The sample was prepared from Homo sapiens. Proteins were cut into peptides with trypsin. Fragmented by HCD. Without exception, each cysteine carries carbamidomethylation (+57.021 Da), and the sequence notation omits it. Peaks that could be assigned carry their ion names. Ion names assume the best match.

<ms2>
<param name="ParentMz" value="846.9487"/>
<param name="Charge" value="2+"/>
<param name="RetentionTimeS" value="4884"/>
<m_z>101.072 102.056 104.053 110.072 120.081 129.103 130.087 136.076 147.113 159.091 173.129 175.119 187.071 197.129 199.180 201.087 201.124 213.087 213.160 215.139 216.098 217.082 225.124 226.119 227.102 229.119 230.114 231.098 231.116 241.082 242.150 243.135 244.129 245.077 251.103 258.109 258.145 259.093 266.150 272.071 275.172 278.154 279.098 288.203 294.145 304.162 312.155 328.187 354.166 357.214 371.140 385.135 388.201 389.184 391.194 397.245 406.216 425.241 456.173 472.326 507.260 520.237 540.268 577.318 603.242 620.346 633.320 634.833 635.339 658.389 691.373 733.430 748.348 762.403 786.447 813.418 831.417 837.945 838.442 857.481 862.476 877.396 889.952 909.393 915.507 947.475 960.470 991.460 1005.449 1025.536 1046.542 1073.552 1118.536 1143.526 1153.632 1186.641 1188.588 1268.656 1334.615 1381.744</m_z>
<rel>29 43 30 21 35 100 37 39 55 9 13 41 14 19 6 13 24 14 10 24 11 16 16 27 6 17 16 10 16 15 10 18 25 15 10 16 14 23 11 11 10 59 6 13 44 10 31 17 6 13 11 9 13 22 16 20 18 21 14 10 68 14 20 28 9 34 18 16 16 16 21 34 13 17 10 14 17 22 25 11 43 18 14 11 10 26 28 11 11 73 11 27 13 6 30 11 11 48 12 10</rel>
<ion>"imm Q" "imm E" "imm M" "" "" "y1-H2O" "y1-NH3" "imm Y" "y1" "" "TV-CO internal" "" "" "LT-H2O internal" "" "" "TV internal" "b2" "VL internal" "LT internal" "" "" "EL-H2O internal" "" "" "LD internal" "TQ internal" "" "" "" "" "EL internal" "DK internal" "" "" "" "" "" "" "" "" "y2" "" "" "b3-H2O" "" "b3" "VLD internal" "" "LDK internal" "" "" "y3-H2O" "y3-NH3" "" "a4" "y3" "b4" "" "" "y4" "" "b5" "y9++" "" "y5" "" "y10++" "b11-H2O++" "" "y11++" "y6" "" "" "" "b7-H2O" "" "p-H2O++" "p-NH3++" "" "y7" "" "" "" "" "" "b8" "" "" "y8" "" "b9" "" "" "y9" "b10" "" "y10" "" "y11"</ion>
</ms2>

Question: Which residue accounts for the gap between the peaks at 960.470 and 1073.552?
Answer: Taking the difference yields 113.082, in agreement with leucine or isoleucine (L/I), residue mass 113.084.

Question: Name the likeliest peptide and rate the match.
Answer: (-17.03)-QTVLDKYELLTQMK (very high, 99%)